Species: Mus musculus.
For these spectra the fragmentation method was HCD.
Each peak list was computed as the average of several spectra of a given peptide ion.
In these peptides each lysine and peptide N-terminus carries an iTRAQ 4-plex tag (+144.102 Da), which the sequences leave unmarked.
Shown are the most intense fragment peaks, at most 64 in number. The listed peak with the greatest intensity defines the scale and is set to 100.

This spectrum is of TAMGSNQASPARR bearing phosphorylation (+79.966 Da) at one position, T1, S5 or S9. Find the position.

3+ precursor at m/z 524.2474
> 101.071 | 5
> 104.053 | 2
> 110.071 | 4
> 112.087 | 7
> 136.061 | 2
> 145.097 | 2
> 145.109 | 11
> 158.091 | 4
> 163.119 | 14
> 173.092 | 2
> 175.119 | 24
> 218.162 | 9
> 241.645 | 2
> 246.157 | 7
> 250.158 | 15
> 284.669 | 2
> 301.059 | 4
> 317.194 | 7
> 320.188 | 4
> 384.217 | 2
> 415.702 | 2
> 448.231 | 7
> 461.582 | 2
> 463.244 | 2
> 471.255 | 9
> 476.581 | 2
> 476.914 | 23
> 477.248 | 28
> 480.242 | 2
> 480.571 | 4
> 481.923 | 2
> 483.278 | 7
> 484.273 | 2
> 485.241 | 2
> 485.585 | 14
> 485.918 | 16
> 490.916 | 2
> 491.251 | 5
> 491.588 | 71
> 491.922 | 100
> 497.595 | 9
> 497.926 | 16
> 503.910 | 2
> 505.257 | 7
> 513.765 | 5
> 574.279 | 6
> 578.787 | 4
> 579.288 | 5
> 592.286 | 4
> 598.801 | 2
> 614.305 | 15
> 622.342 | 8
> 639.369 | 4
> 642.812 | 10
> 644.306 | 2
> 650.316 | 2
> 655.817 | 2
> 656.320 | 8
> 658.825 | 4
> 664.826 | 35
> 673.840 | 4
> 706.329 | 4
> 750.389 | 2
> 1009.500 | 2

S9 is the modified position, so the peptide reads TAMGSNQAS(ph)PARR. The ions b_5 at 592.286 and b_6 at 706.329 fit S9 and not S5. b_1 at 246.157, b_3 at 448.231 and b_4 at 505.257 can be explained by S9 but not by T1.

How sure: 99%
Peak labels: 175.12 y_1; 250.16 y_4^2; 246.16 b_1; 317.19 b_2; 448.23 b_3; 505.26 b_4; 592.29 b_5; 706.33 b_6; 158.09 y_1-NH3; 241.65 y_4-NH3^2; 284.67 y_5-H3PO4^2; 639.37 y_6-H3PO4; 320.19 y_6-H3PO4^2; 384.22 y_7-H3PO4^2; 578.79 y_11-H3PO4^2; 614.31 y_12-H3PO4^2; 574.28 b_5-H2O; 218.16 a_1; 491.59 parent-H3PO4^3; 101.07 imm(Q); 104.05 imm(M); 112.09 imm(R-NH3); 145.11 cleaved tag; 491.92 parent-H3PO4^3 13C; 579.29 y_11-H3PO4^2 13C